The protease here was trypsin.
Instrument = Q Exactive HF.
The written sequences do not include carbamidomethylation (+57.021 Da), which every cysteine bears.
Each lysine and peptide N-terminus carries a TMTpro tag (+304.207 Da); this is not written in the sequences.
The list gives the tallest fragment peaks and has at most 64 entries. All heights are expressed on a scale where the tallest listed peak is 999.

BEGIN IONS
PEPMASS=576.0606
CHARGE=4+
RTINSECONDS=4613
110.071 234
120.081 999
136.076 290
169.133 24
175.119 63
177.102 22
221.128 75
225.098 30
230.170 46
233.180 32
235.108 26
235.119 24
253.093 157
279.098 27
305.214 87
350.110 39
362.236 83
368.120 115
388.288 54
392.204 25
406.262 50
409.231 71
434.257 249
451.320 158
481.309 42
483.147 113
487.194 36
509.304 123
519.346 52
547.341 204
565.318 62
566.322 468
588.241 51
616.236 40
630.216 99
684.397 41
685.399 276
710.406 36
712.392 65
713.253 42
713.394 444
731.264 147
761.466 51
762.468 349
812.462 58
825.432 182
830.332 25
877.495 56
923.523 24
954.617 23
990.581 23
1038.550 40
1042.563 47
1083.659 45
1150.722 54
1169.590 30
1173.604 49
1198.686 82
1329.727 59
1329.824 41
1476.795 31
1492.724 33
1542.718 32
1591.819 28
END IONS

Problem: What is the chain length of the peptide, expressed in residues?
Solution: Length: 13 residues.

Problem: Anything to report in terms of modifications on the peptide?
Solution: No reportable modification.

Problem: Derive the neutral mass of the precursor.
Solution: 2300.213 Da [(m/z − 1.00728) × 4].

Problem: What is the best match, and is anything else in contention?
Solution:
- EIYDFMDELKPHR	99%

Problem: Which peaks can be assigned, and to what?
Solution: 120.081 imm. F, 136.076 imm. Y, 434.257 b_1, 110.071 imm. H, 547.341 b_2, 825.432 b_4, 305.214 cleaved tag, 1198.686 y_7, 409.231 y_3, 175.119 y_1, 1329.727 y_8, 519.346 a_2, 406.262 a_1, 1083.659 y_6, 710.406 b_3, 1476.795 y_9, 1591.819 y_10, 279.098 int YD, 392.204 y_3-NH3, 235.119 int PH, 954.617 y_5

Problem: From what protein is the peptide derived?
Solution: Phosphatidylserine synthase 2 (Ptdss2, B2GV22), residues 342 to 354.

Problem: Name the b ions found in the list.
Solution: b1, b2, b3 and b4.

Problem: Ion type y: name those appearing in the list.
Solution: y1, y3, y5, y6, y7, y8, y9 and y10.